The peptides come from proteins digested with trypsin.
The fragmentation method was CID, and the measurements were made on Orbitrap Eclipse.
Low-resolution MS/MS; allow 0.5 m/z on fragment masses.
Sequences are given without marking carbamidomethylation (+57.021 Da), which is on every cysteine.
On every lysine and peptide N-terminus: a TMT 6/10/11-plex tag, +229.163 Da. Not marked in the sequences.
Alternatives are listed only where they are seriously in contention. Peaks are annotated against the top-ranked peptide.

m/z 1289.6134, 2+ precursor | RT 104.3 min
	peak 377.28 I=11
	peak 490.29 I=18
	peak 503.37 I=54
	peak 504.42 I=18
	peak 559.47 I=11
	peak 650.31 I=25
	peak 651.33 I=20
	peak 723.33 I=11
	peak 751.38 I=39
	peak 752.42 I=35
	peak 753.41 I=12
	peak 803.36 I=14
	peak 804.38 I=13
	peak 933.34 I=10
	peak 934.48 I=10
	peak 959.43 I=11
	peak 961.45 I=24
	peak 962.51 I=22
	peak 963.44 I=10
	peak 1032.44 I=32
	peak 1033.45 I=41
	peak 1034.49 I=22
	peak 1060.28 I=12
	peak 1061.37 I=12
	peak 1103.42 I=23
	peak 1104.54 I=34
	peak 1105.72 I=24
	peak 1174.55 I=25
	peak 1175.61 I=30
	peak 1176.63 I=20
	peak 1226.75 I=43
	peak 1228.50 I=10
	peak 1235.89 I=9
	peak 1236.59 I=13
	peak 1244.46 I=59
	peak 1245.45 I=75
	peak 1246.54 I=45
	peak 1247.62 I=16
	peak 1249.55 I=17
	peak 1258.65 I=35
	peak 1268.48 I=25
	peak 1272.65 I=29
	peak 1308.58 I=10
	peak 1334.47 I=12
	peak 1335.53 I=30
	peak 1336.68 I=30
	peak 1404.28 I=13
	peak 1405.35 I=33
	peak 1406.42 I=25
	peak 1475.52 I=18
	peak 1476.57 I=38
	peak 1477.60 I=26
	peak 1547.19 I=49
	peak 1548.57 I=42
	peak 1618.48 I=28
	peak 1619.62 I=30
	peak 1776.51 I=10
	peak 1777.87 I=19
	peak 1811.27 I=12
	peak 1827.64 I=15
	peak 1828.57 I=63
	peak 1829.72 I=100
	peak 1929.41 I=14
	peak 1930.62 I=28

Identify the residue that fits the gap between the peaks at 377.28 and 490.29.
It works out to 113.01, which fits leucine or isoleucine (L/I) (residue mass 113.08).

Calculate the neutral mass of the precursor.
2577.212 Da = 2 × (m/z − 1.00728).

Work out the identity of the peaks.
m/z 503.37: y5
m/z 803.36: y8
m/z 1060.28: y11
m/z 1244.46: y13
m/z 1475.52: y15
m/z 1827.64: y19
m/z 377.28: b1
m/z 490.29: b2
m/z 650.31: b3
m/z 751.38: b4
m/z 961.45: b6
m/z 1032.44: b7
m/z 1103.42: b8
m/z 1174.55: b9
m/z 1334.47: b10
m/z 723.33: a4
m/z 504.42: y5 13C

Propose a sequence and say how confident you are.
- FLCTPLAAACPSGAEQGDAAGER (prob. 0.99)

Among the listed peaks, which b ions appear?
b1, b2, b3, b4, b6, b7, b8, b9 and b10.

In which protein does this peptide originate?
Neuronal pentraxin receptor (Nptxr, Q99J85), residues 93 to 115.

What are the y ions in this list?
y5, y8, y11, y13, y15 and y19.